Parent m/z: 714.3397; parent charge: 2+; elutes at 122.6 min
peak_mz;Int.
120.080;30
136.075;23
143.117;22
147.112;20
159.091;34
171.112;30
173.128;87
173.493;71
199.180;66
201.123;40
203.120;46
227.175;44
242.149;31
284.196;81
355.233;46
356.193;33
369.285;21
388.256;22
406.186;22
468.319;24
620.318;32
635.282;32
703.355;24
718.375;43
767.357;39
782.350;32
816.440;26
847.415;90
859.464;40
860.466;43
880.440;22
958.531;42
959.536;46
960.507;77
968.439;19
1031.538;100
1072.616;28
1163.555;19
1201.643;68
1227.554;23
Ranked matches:
1. TVTDMLM[Oxidation]TIC[Carbamidomethyl]AR: 0.90
Modified residues: oxidation on M7 and carbamidomethylation on C10 | Formula: C57H102N16O20S3 | Mass error: +2.1 ppm | Share of listed intensity explained: 20% | Neutral mass: 1426.665 Da | Order not shown by the fragments: T1-V2, T3-M5, T8-I9, C10-R12
Fragment annotation:
173.13: a2
201.12: b2
406.19: y3
620.32: y5
703.36: y6-CH4SO
767.36: y6
816.44: y7-CH4SO
880.44: y7
1163.56: y10-CH4SO
1227.55: y10
Likely interfering peptide: ILGLAIESQDAGIK (2+), giving y1 147.11, b2 227.18, b3 284.20, y4 388.26, b5 468.32, y7 718.38, y8 847.42, y10 1031.54, y12 1201.64

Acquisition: organism=Mus musculus. Proteolysis was carried out with trypsin. The instrument in this experiment was Orbitrap Fusion Lumos; ions were fragmented by HCD.